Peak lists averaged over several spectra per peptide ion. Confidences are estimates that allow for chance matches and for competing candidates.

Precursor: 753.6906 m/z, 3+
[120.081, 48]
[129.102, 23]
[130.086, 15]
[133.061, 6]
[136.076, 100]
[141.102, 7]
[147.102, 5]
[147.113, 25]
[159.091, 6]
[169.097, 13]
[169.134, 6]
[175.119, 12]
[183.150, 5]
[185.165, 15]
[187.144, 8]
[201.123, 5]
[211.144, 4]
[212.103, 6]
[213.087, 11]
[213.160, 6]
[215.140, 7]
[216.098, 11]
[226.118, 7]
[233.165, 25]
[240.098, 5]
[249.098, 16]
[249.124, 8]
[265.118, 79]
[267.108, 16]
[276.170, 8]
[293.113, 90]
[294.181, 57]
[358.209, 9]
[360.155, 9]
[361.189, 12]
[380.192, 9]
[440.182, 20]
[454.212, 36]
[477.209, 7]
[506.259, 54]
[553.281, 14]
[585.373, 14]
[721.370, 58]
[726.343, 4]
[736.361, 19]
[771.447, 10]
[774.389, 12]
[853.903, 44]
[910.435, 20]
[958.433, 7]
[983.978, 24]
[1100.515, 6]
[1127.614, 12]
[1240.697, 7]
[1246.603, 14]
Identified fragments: {"y1 +K": 147.11, "y2 +F": 294.18, "y3 +C[Carbamidomethyl]": 454.21, "y6 +PAV": 721.37, "y6²⁺": 361.19, "y17²⁺": 983.98, "b2 +YE": 293.11, "b3 +F": 440.18, "b15²⁺": 853.90, "y1-H2O": 129.10, "y1-NH3": 130.09, "y2-H2O": 276.17, "a2": 265.12, "PA-CO internal": 141.10, "PA internal": 169.10, "IP-CO internal": 183.15, "IP internal": 211.14, "PD internal": 213.09, "Imm-F": 120.08, "Imm-Y": 136.08}
Possible sequences:
1) YEFIC[Carbamidomethyl]TGRPDEGIPAVC[Carbamidomethyl]FK (0.90)
Calculated mass: 2258.0500 Da
Intensity explained: 63%
Bonds covered: 7 of 18

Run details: The material is from Escherichia coli. Fragmentation was carried out by HCD.